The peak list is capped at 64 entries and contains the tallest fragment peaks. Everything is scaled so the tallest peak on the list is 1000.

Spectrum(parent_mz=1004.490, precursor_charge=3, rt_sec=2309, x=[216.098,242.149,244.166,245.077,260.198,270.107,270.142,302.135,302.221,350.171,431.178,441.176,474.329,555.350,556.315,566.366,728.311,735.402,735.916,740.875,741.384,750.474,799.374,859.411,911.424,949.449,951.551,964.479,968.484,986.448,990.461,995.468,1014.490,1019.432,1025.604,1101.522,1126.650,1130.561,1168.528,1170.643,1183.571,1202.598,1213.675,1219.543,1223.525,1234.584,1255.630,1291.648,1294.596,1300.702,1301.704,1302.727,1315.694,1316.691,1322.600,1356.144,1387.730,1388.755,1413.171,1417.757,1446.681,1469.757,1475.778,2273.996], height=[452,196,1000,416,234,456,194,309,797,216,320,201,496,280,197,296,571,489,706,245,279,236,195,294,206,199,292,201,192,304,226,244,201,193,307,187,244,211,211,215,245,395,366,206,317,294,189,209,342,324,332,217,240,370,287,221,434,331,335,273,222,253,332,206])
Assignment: SVDELNNNVESVSQSSSSTFQYITLLK and a sodium ion in place of a proton (+21.982 Da), position not fixed by the fragments
Certainty: 0.90
Precursor neutral mass: 3010.448 Da
Fragment annotation:
260.198,y2
302.135,b3
431.178,b4
474.329,y4
750.474,y6
1025.604,y8
1126.650,y9
1213.675,y10
1223.525,b11
1234.584,y22 2+
1294.596,a12
1300.702,y11
1301.704,y11 13C
1322.600,b12
1387.730,y12
1413.171,y25 2+

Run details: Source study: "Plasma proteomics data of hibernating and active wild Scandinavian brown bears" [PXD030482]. organism=Ursus arctos arctos. The sample: material: blood plasma (EDTA); extract: 50K MWCO filter permeate. Peptides were produced with trypsin as the protease. Instrument: Q Exactive HF (fragmentation by HCD).